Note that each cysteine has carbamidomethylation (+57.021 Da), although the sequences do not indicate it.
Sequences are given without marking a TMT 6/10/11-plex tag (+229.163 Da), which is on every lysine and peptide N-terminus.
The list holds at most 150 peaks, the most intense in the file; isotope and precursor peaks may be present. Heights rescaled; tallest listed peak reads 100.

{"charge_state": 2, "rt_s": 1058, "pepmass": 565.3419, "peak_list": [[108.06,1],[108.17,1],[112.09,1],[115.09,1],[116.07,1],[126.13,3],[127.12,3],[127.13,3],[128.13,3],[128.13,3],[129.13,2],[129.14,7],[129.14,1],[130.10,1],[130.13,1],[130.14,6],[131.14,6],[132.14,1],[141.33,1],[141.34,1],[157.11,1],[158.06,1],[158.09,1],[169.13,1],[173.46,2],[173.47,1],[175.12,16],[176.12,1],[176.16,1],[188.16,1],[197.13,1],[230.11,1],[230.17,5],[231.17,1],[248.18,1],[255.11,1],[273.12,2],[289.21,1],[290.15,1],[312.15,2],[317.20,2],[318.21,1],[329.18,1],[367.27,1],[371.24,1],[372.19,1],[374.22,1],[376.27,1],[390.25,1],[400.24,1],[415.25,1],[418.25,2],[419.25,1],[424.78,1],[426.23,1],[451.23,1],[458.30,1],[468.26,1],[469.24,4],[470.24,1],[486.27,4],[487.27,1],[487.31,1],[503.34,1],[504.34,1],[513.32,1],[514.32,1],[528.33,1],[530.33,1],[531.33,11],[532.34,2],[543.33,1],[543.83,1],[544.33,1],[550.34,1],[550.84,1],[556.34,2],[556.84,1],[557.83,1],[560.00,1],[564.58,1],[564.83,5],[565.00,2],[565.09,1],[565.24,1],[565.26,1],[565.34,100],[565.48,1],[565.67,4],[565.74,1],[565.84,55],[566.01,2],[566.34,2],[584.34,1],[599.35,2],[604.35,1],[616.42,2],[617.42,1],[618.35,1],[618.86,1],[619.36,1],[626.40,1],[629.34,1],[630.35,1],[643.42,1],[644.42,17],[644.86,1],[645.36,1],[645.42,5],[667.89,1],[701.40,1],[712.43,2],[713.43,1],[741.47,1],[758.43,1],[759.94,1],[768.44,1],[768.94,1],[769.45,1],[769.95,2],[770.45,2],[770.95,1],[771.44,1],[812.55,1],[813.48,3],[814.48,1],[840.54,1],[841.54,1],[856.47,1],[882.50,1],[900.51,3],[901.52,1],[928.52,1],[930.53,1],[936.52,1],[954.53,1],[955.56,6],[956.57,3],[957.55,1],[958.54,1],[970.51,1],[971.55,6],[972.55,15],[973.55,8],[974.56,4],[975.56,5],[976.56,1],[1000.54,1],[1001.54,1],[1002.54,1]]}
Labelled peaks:
y1 +R 175.12
y2 +D 290.15
y4 +PV 486.27
y5 +I 599.35
y6 +L 712.43
y7 +T 813.48
b1 +S 317.20
b2 +T 418.25
b3 +L 531.33
b4 +I 644.42
b5 +P 741.47
b6 +V 840.54
b7 +D 955.56
y1-H2O 157.11
y1-NH3 158.09
y2-NH3 273.12
y3-NH3 372.19
y4-H2O 468.26
y4-NH3 469.24
b2-H2O 400.24
b3-H2O 513.32
b4-H2O 626.40
a1 289.21
a2 390.25
a3 503.34
a4 616.42
a6 812.55
parent-H2O 2+ 556.34
parent 2+ 565.34
internal-PV-CO 169.13
internal-PV 197.13
internal-PVD 312.15
immonium R-NH3 112.09
whole tag 230.17
tag reporter 126.13
tag reporter 127.12
tag reporter 127.13
tag reporter 128.13
tag reporter 128.13
tag reporter 129.13
tag reporter 129.14
tag reporter 129.14
tag reporter 130.13
tag reporter 130.14
tag reporter 131.14
tag reporter iso1 132.14
y1 iso1 176.12
whole tag iso1 231.17
b1 iso1 318.21
b2 iso1 419.25
y4-NH3 iso1 470.24
y4 iso1 487.27
a3 iso1 504.34
b3 iso1 532.34
parent-H2O 2+ iso1 556.84
a4 iso1 617.42
b4 iso1 645.42
y6 iso1 713.43
y7 iso1 814.48
b6 iso1 841.54
b7 iso1 956.57
Top candidate: STLIPVDR
Assignment confidence: very strong, 99%
Chemical formula: C47[13C]4H89N12[15N]O15; Precursor mass error: -1.2 ppm; Share of listed intensity explained: 62%; Bond coverage: 7 of 7; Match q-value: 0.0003; From protein: Heat shock protein 70-like protein (CTHT_0007430, G0RYP6); Residues the ladder does not order: none

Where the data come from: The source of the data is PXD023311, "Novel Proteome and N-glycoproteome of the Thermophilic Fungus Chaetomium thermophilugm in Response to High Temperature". The biological source of the sample is Thermochaetoides thermophila. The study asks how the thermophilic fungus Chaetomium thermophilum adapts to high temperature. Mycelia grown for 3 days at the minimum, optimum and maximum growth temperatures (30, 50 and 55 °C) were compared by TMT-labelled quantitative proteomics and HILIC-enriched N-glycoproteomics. Recorded for this sample: strain: CGMCC 3.17990; material: mycelium; medium: CCM medium; time: 3 days growth; temperature: 30, 50 and 55 °C mixed in one TMT set; fraction: 8. Digestion enzyme: trypsin. Fragmentation by HCD; spectra measured on Q Exactive Plus.